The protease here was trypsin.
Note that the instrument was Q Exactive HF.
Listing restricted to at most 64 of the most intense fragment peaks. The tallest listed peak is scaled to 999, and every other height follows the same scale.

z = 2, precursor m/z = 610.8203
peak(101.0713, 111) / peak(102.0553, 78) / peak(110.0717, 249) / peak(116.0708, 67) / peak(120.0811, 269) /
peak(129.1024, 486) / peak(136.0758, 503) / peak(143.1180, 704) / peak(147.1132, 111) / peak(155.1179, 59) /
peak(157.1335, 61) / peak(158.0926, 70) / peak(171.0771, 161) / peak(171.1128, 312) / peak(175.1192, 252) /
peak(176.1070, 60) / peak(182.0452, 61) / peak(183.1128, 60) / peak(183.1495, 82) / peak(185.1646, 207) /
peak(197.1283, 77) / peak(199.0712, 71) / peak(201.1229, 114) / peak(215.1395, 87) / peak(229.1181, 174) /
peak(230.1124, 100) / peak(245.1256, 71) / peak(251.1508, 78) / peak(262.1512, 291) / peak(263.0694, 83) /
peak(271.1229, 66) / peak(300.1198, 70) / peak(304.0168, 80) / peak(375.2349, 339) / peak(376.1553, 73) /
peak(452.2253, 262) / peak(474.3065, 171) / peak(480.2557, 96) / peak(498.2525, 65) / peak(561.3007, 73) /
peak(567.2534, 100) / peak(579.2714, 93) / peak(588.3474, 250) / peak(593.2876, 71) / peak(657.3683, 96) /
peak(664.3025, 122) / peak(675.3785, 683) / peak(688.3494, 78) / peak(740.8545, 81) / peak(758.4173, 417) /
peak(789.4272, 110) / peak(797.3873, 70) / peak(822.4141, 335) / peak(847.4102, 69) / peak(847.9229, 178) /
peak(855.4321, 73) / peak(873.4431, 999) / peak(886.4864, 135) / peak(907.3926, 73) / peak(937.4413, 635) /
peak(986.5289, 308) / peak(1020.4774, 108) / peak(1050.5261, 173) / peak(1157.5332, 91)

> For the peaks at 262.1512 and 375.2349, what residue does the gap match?
Between the peaks lies a gap of 113.0837, matching leucine or isoleucine (L/I), for which the residue mass is 113.0841.

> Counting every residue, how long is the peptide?
The peptide is 11 residues long.

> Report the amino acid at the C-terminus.
That is arginine (R).

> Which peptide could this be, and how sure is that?
* GLLDM[Oxidation]SNVLSR 99%

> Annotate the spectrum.
a2 143.12 | y1-NH3 158.09 | b2 171.11 | y1 175.12 | y2-NH3 245.13 | y2 262.15 | y3 375.23 | internal LDM[Oxidation] 376.16 | y4 474.31 | y5 588.35 | y6-H2O 657.37 | y6 675.38 | y7-CH4SO 758.42 | y7 822.41 | y8-CH4SO 873.44 | y8 937.44 | y9-CH4SO 986.53 | y9 1050.53

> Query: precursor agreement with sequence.
Calculation gives m/z 610.8188, hence an error of +2.4 ppm.

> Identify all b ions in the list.
b2.

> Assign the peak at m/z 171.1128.
At m/z 171.1128: b2, corresponding to the first 2 residues (GL), charge 1+.